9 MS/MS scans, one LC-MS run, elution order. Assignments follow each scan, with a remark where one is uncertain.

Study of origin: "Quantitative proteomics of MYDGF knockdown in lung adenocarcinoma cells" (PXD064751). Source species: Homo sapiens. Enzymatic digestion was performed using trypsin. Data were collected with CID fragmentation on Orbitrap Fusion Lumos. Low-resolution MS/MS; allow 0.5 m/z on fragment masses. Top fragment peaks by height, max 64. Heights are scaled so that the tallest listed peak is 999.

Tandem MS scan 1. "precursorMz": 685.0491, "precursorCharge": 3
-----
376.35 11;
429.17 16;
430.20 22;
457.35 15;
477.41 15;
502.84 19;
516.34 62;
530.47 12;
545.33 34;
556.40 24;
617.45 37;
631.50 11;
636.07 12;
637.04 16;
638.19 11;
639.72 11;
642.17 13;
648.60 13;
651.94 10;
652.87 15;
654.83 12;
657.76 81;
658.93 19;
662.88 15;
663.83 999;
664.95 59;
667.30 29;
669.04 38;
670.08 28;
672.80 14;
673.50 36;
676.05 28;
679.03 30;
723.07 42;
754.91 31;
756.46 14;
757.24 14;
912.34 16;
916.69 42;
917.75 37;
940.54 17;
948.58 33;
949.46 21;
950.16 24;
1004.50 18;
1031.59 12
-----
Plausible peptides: unknown

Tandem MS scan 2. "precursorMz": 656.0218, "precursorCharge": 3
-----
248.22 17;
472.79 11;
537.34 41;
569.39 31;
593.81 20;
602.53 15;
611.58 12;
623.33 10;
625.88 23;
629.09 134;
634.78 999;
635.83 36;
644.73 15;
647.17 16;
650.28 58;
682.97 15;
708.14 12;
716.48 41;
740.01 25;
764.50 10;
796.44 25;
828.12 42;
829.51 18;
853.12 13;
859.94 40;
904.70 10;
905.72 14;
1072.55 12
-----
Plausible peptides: no reliable match

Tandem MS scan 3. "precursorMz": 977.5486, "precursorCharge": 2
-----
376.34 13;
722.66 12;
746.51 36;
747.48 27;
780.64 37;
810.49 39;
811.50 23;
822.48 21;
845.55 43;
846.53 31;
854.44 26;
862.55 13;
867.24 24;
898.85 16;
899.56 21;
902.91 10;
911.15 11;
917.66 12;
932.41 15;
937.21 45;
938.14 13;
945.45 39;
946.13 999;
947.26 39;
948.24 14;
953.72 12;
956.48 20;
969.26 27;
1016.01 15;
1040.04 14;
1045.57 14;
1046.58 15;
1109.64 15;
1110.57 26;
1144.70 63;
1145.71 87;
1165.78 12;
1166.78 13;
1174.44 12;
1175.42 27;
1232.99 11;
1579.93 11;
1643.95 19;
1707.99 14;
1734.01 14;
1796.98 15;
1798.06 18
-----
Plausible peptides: not identified

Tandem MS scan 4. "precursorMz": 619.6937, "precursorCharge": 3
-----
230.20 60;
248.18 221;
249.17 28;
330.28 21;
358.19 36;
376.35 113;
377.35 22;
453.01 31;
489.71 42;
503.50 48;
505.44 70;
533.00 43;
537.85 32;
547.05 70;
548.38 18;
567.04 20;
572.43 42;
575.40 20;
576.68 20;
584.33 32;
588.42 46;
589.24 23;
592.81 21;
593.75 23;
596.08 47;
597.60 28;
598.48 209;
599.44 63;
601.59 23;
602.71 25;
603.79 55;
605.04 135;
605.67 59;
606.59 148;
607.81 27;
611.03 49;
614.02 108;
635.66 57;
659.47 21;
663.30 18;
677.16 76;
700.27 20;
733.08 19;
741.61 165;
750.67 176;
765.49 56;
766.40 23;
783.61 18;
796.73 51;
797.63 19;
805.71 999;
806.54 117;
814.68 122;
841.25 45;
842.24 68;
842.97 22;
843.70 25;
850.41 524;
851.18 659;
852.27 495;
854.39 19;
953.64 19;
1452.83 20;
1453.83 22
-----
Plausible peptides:
- (tmt)-DNLAIQTRGGPEK(tmt) (60%)
Explained peaks: y1 at 376.35 | y2 at 505.44 | y4 at 659.47 | y4++ at 330.28 | b3 at 572.43 | b11++ at 677.16 | b12++ at 741.61 | y1-H2O at 358.19 | y3-H2O at 584.33 | precursor-H2O+++ at 614.02 | y1 isotope at 377.35

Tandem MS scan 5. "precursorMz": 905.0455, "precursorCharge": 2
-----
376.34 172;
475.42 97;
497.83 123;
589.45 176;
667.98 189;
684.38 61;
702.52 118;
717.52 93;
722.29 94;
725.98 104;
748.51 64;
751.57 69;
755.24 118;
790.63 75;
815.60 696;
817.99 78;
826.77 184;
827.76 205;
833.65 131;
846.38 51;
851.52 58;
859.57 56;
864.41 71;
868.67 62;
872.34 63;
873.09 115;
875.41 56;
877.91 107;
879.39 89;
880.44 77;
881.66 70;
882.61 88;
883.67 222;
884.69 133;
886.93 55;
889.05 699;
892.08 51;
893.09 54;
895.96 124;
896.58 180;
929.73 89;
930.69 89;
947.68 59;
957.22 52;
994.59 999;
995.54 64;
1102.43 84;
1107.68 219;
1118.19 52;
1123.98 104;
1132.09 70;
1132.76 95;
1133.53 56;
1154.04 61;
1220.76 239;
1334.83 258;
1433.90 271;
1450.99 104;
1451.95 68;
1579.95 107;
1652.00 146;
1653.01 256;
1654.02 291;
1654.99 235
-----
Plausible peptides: unassigned

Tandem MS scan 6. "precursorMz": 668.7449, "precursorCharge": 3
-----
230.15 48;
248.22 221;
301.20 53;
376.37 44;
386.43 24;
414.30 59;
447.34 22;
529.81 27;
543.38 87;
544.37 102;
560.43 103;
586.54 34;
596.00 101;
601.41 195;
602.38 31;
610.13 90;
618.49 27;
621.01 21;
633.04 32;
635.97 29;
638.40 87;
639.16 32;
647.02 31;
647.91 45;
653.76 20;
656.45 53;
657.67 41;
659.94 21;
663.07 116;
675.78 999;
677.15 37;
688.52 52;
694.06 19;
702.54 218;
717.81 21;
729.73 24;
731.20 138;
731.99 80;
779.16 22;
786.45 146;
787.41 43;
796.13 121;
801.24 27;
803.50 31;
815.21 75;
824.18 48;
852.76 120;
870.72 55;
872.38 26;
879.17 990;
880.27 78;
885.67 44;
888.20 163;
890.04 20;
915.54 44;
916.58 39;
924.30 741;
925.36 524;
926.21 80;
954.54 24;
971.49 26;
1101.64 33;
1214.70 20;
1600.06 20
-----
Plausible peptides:
- (tmt)-RQWTSLSLRVTAK(tmt) (80%)
Explained peaks: y1 at 376.37 | y2 at 447.34 | y5 at 803.50 | b1 at 386.43 | b5 at 888.20 | b8++ at 601.41 | b12++ at 815.21 | y5-NH3 at 786.45 | precursor-H2O+++ at 663.07 | y5-NH3 isotope at 787.41

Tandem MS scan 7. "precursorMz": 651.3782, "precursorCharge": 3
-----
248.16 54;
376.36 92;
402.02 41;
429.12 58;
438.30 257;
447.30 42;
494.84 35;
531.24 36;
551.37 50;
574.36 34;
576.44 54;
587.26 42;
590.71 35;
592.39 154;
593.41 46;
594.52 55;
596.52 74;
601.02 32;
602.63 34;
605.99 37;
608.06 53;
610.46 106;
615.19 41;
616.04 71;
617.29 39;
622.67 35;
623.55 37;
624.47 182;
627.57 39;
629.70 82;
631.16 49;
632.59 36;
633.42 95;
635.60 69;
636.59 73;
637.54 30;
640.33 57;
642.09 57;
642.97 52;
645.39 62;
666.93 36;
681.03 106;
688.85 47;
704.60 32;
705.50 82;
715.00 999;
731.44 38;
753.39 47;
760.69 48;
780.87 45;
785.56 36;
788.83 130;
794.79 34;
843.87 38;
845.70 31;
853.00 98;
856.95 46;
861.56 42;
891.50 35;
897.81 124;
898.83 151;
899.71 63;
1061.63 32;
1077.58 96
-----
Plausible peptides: no confident match

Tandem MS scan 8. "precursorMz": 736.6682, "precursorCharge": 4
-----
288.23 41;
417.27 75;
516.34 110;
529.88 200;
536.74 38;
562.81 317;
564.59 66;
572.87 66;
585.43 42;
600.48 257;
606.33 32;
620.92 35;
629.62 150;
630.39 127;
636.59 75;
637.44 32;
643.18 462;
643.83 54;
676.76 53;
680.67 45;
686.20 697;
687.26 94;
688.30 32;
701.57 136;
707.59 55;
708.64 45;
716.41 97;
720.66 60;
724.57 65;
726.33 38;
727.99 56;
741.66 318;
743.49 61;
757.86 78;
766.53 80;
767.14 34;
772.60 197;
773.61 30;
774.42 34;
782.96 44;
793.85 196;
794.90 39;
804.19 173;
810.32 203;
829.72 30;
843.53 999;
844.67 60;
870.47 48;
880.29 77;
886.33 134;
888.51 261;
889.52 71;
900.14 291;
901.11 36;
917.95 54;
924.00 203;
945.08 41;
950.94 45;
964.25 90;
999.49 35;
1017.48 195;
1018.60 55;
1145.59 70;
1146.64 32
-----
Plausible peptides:
- (ac)-MNIASATIALVGTAFLSLNIAVNIQSLR (30%)
Explained peaks: b17-H2O++ at 843.53 | b18-H2O++ or y17-H2O++ at 900.14

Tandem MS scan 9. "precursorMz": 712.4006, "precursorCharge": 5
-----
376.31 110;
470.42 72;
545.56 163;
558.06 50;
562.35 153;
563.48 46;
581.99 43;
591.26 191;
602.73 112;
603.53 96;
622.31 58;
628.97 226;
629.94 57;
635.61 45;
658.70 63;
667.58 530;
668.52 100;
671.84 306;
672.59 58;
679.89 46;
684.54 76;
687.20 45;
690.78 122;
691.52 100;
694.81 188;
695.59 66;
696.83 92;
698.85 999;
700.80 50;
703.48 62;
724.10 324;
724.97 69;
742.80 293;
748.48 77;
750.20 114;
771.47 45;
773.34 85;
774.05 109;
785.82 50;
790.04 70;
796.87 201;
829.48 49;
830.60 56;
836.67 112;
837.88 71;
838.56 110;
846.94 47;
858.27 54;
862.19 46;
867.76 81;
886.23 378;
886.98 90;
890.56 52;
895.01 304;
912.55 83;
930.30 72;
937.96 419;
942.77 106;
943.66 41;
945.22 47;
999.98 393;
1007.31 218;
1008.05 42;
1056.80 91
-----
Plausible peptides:
- (tmt)-NANELSVLK(tmt)DEVLEVLEDGRQWWK(tmt) (99%)
Precursor mass error: +4.7 ppm
Explained peaks: y1 at 376.31 | y2 at 562.35 | y3 at 748.48 | y6++ at 545.56 | y7++ at 602.73 | y8++ at 667.58 | y9++ at 724.10 | y10++ at 773.34 | b5 at 771.47 | b11++ at 836.67 | b12++ at 886.23 | b13++ at 942.77 | b14++ at 1007.31 | b15++ at 1056.80 | b21+++ at 937.96 | y2 isotope at 563.48